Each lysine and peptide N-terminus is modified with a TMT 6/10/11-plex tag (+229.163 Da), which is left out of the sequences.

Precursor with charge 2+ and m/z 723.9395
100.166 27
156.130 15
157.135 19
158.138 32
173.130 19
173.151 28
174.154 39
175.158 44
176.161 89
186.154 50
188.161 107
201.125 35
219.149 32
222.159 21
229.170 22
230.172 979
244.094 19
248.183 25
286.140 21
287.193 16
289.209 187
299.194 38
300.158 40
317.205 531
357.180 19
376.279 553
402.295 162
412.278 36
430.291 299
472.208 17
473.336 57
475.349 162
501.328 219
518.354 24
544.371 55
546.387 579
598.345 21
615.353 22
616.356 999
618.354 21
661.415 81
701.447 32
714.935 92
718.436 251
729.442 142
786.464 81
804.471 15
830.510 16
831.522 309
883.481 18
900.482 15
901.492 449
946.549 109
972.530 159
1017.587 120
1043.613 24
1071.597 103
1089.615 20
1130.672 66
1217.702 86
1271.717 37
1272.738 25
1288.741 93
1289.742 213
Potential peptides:
  SLADIGDAVK	99%
Elemental formula: C58[13C]8H113N13[15N]2O20; Precursor mass error: +10.3 ppm; Matched intensity: 84%; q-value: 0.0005; Precursor neutral mass: 1445.864 Da; Residues the ladder does not order: none
Assignments: [(616.356, "b4"), (230.172, "whole tag"), (546.387, "y3"), (376.279, "y1"), (317.205, "b1"), (901.492, "b7"), (831.522, "y6"), (430.291, "b2"), (718.436, "y5"), (501.328, "b3"), (289.209, "a1"), (475.349, "y2"), (402.295, "a2"), (972.530, "b8"), (729.442, "b5"), (1017.587, "y8"), (946.549, "y7"), (1071.597, "b9"), (714.935, "precursor-18^2+"), (786.464, "b6"), (661.415, "y4"), (1130.672, "y9"), (473.336, "a3"), (300.158, "int LAD"), (412.278, "b2-18"), (701.447, "a5"), (598.345, "b4-18"), (286.140, "int DIG"), (244.094, "int GDA"), (357.180, "int ADIG"), (883.481, "b7-18")]

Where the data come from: Digestion: trypsin. Peptide fragmentation: HCD.